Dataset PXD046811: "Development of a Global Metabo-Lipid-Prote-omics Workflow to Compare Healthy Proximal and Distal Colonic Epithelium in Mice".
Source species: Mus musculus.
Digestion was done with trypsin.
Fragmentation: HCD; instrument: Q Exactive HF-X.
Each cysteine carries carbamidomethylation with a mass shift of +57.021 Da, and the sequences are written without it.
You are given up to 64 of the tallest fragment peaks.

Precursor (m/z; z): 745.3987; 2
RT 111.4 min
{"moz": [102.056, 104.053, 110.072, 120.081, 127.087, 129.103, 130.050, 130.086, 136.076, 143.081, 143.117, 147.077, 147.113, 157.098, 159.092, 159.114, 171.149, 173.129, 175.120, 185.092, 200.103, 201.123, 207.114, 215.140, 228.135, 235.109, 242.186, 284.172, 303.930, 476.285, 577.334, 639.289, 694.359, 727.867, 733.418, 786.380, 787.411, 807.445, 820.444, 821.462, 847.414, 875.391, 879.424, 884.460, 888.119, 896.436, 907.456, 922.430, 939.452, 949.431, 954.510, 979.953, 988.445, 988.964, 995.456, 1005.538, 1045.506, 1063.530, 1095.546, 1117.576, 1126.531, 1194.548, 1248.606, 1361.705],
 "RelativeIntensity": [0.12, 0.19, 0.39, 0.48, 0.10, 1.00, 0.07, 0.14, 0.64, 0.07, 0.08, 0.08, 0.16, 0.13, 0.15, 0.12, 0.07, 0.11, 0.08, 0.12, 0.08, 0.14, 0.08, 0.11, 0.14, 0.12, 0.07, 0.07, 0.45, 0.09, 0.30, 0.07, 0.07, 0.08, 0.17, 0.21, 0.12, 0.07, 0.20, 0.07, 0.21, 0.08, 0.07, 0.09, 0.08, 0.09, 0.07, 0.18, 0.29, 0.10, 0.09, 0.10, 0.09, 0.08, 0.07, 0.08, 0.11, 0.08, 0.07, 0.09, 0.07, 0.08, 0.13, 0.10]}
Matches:
* KLMYFLVDFWK 99%
PTMs: none | Formula: C76H108N14O15S | Matched intensity: 36% | Bonds covered: 7 of 10 | Taxon: Mus musculus | Measured neutral mass: 1488.783 Da | Residues whose order the peaks leave open: V7-W10
Matched peaks:
  129.103 y1-H2O
  136.076 Imm-Y
  120.081 Imm-F
  104.053 Imm-M
  147.113 y1
  159.092 Imm-W
  130.086 y1-NH3
  1248.606 y9
  1361.705 y10
  1117.576 y8
  954.510 y7
  694.359 y5
  242.186 b2
  807.445 y6